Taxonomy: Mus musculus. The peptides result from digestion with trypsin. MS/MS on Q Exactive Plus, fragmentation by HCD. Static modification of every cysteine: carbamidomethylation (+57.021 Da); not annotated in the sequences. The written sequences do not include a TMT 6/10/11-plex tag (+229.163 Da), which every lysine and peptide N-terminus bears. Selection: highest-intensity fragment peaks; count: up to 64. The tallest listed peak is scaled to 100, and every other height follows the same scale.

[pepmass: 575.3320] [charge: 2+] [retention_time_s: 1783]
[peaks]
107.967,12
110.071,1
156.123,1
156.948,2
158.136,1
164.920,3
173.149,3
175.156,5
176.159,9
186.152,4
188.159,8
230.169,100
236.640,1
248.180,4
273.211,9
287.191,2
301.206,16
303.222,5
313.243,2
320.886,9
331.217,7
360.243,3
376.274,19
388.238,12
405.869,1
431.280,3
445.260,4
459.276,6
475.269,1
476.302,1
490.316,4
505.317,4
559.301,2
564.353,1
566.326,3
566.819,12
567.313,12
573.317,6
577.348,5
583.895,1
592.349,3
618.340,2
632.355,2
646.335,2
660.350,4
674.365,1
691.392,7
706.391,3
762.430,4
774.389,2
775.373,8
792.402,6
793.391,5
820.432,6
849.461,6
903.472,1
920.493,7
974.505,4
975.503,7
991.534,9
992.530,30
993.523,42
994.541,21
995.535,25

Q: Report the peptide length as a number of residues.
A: The peptide is 7 residues long.

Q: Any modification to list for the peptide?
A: No, none.

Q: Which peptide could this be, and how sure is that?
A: ASANSNK [high]

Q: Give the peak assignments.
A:
376.274 y1
490.316 y2
577.348 y3
691.392 y4
762.430 y5
849.461 y6
301.206 b1
388.238 b2
459.276 b3
573.317 b4
660.350 b5
774.389 b6
674.365 y4-NH3
273.211 a1
360.243 a2
431.280 a3
632.355 a5
566.326 precursor-H2O²⁺
566.819 precursor-NH3²⁺
230.169 intact tag

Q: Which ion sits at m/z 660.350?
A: That's b5 at m/z 660.350, in other words the first 5 residues (ASANS), charge 1+.

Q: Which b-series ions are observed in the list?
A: b1, b2, b3, b4, b5 and b6.

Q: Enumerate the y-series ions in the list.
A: y1, y2, y3, y4, y5 and y6.

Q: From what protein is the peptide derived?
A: PHD finger protein 20-like protein 1 (Phf20l1, Q8CCJ9), residues 193 to 199.